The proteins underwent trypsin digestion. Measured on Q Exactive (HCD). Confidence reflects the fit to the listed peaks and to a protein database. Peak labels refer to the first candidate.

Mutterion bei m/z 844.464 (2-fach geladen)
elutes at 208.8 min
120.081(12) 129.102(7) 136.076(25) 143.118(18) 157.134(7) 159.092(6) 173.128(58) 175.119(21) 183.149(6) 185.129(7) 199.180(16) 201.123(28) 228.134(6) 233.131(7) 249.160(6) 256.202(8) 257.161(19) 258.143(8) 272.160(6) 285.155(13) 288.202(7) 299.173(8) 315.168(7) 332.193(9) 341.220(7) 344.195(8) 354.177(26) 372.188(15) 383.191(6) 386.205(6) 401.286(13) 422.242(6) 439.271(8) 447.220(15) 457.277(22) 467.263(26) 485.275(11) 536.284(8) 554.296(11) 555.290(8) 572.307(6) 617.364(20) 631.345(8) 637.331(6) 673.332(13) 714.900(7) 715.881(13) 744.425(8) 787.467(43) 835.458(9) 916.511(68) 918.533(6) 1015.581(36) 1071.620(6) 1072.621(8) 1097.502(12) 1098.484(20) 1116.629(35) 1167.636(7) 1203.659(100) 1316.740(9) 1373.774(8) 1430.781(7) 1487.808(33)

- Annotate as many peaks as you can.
  173.13 = a2, 175.12 = y1, 201.12 = b2, 228.13 = internal-GGI, 258.14 = b3, 272.16 = internal-GIT, 285.16 = internal-GGGI, 288.20 = y2, 315.17 = b4, 344.20 = a5, 354.18 = b5-H2O, 372.19 = b5, 401.29 = y3, 457.28 = a6, 467.26 = b6-H2O, 485.28 = b6, 554.30 = b7-H2O, 572.31 = b7, 617.36 = y5, 787.47 = y7, 835.46 = p-H2O(2+), 916.51 = y8, 1015.58 = y9, 1116.63 = y10, 1203.66 = y11, 1316.74 = y12, 1373.77 = y13, 1430.78 = y14, 1487.81 = y15

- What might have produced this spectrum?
  TVGGGISTVEGITDLLR
Conf.: 99%
Close rivals: none

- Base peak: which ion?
  The peak at m/z 1203.659 is the ion y11, which here means the last 11 residues (STVEGITDLLR), charge 1+.

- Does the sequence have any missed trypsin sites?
  No missed cleavages.